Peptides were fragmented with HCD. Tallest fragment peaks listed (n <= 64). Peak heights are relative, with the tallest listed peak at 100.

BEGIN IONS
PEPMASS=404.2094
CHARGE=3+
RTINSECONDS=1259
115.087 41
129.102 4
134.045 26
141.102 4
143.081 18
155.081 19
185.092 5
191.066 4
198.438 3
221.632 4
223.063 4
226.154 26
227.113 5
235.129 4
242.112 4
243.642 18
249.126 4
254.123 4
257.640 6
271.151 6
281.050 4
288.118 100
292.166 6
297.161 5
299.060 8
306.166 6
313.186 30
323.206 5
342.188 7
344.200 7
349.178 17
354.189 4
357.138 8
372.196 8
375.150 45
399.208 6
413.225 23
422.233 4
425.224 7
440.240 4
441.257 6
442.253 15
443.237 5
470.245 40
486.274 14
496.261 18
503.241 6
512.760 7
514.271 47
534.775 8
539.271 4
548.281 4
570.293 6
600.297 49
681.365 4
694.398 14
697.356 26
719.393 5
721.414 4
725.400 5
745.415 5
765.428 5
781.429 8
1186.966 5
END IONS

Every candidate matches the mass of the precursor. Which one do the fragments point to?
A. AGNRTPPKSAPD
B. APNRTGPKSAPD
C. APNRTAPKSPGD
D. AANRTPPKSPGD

D, that is, AANRTPPKSPGD.

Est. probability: 0.99
Annotation: y1 at 134.045; y2 at 191.066; y3 at 288.118; y4 at 375.150; y5 at 503.241; y6 at 600.297; y7 at 697.356; y7++ at 349.178; y10++ at 534.775; y11++ at 570.293; b2 at 143.081; b4 at 413.225; b5 at 514.271; b5++ at 257.640; b6++ at 306.166; y4-H2O at 357.138; b5-H2O at 496.261; b5-NH3++ at 249.126; b6-H2O++ at 297.161; a2 at 115.087; a5 at 486.274; internal PG at 155.081; internal SP at 185.092; internal PK at 226.154; internal SPG at 242.112; internal NR at 271.151; internal PKS at 313.186; internal PPK at 323.206; internal ANR at 342.188; internal NRT-H2O at 354.189; internal NRT at 372.196; internal ANRT at 443.237